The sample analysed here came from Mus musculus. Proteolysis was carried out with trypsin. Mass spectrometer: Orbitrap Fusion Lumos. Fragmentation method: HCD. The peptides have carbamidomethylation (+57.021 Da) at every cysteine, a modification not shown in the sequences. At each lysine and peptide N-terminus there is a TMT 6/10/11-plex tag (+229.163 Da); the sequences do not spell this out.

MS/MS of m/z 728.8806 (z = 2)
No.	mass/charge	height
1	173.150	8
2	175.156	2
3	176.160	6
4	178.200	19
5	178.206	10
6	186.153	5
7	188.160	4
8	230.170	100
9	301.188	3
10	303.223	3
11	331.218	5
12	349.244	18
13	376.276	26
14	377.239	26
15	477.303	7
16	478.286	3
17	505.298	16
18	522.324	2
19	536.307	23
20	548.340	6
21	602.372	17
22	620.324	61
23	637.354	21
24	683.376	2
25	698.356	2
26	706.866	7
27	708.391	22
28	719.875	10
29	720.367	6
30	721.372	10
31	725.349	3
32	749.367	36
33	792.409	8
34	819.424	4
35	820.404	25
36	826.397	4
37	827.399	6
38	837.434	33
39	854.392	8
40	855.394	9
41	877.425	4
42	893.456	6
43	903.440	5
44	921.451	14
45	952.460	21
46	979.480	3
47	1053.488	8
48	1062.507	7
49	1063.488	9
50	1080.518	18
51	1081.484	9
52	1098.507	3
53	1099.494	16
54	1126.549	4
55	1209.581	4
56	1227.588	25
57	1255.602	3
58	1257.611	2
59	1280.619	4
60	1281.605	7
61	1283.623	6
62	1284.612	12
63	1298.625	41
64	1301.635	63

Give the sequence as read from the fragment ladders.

Precursor m/z 728.8806 at 2+ works out to 1455.747 Da neutral mass.

Beginning at water plus a proton (19.018), read the y ions from the C-terminus:
y1 376.276: +357.258 = K(+229.16)
y2 536.307: +160.031 = C(+57.02)
y3 637.354: +101.047 = T
y4 708.391: +71.037 = A
y5 837.434: +129.043 = E
y6 952.460: +115.026 = D
y7 1080.518: +128.058 = Q
From the final y ion to the full peptide (MH+): 376.24 = F with the terminal +229.16

b series, reading in from the N-terminus, initial value a proton (1.007):
b1 377.239: +376.232 = F with the terminal +229.16
b2 505.298: +128.059 = Q
b3 620.324: +115.026 = D
b4 749.367: +129.043 = E
b5 820.404: +71.037 = A
b6 921.451: +101.047 = T
b7 1081.484: +160.033 = C(+57.02)
Step from the last b ion to MH+ less water: 357.26 = K(+229.16)

The matched sequence, FQDEATCK, has a theoretical mass of 1455.743 Da.

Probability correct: 0.99
Peak labels: tag ion = 230.17, a1 = 349.24, y1 = 376.28, b1 = 377.24, a2 = 477.30, b2 = 505.30, y2 = 536.31, b3 = 620.32, y3 = 637.35, y4 = 708.39, precursor-H2O 2+ = 719.88, precursor-NH3 2+ = 720.37, a4 = 721.37, b4 = 749.37, a5 = 792.41, y5-H2O = 819.42, b5 = 820.40, y5 = 837.43, a6 = 893.46, b6-H2O = 903.44, b6 = 921.45, y6 = 952.46, a7 = 1053.49, y7-H2O = 1062.51, y7 = 1080.52, b7 = 1081.48